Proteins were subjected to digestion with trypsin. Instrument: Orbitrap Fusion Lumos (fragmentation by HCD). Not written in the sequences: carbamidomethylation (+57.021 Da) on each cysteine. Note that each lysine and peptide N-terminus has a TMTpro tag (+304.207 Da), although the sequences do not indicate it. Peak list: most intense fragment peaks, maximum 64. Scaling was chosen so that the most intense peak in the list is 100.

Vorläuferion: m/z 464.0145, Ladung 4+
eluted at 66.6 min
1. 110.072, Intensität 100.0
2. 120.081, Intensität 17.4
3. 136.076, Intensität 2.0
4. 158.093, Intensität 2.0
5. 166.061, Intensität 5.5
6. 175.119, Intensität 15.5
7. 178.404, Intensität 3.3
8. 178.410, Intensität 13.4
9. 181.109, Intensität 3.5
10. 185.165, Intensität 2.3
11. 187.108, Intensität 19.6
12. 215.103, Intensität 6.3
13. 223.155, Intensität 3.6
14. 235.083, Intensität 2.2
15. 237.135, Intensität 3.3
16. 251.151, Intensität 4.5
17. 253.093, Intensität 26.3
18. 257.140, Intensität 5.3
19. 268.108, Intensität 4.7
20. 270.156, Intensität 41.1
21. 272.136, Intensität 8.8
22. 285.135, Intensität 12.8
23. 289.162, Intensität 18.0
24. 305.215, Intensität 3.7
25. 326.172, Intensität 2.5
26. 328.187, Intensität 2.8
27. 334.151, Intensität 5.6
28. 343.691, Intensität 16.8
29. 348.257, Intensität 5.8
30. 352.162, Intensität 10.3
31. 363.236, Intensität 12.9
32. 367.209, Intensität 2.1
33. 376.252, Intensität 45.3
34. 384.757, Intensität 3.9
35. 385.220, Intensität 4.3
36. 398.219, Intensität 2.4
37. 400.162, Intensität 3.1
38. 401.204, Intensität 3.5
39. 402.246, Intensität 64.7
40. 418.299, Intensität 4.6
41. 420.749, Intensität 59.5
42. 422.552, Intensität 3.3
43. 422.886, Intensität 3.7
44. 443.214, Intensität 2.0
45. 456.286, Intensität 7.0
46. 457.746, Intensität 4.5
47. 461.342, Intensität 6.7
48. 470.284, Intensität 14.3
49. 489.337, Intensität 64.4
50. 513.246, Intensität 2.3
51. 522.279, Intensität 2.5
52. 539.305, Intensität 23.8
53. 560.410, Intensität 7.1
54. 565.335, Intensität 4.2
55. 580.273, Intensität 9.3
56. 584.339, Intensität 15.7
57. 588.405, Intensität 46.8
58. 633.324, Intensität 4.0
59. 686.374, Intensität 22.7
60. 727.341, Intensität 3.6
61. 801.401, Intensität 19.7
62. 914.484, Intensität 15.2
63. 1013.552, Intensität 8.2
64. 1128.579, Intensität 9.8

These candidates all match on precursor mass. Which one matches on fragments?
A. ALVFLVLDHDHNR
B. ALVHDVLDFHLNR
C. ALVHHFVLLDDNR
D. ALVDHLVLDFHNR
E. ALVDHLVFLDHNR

B fits best.

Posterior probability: 99%
Fragment annotation: imm. H (110.07), y(3) (402.25), b(2) (489.34), b(5)²⁺ (420.75), b(3) (588.41), b(1) (376.25), y(4)²⁺ (270.16), int. HD (253.09), y(4) (539.31), y(5) (686.37), y(6) (801.40), int. DV-CO (187.11), y(2) (289.16), imm. F (120.08), y(5)²⁺ (343.69), b(8)²⁺ (584.34), y(1) (175.12), y(7) (914.48), b(6)²⁺ (470.28), b(4)²⁺ (363.24), int. FH (285.14), int. VHD (352.16), y(9) (1128.58), y(2)-NH3 (272.14), y(8) (1013.55), a(3) (560.41), a(2) (461.34), int. DV (215.10), a(1) (348.26), int. FH-CO (257.14), y(7)²⁺ (457.75), int. HL (251.15), y(3)-NH3 (385.22), y(10)²⁺ (633.32), y(10)³⁺+i (422.89), tag ion (305.22), int. HL-CO (223.16), y(6)²⁺ (401.20), y(10)³⁺ (422.55), int. VH (237.14), int. DFH (400.16), int. DVL (328.19), y(4)-NH3 (522.28), int. FHL (398.22), int. LDFH (513.25), y(1)-NH3 (158.09), int. DVLD (443.21)